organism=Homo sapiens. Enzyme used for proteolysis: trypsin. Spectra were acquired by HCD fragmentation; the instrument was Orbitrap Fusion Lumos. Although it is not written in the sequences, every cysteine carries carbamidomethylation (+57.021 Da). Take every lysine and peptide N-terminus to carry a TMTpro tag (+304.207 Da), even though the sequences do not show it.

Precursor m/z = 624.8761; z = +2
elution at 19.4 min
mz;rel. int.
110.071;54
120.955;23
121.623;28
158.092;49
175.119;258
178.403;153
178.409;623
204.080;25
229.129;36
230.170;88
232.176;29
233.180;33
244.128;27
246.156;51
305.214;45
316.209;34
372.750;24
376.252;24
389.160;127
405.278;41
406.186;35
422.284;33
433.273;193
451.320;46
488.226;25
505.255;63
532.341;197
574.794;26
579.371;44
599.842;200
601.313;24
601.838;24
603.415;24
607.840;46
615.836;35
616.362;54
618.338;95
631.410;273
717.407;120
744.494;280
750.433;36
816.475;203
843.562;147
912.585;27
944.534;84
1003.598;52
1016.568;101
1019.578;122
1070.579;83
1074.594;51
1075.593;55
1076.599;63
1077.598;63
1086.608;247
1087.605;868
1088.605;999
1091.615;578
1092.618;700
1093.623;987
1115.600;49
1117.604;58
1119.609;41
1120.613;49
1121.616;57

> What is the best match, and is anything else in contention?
{"QVVLVCAR": "99%"}

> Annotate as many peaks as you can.
744.494 b4, 631.410 b3, 175.119 y1, 816.475 y7, 532.341 b2, 433.273 b1, 843.562 b5, 389.160 y3-NH3, 717.407 y6, 618.338 y5, 505.255 y4, 616.362 p-NH3^2, 1003.598 b6, 246.156 y2, 158.092 y1-NH3, 305.214 whole tag, 405.278 a1, 229.129 y2-NH3, 406.186 y3, 488.226 y4-NH3, 603.415 a3, 601.313 y5-NH3

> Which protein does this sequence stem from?
Probable imidazolonepropionase (AMDHD1, Q96NU7), residues 14 to 21.

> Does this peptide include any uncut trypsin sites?
No missed sites.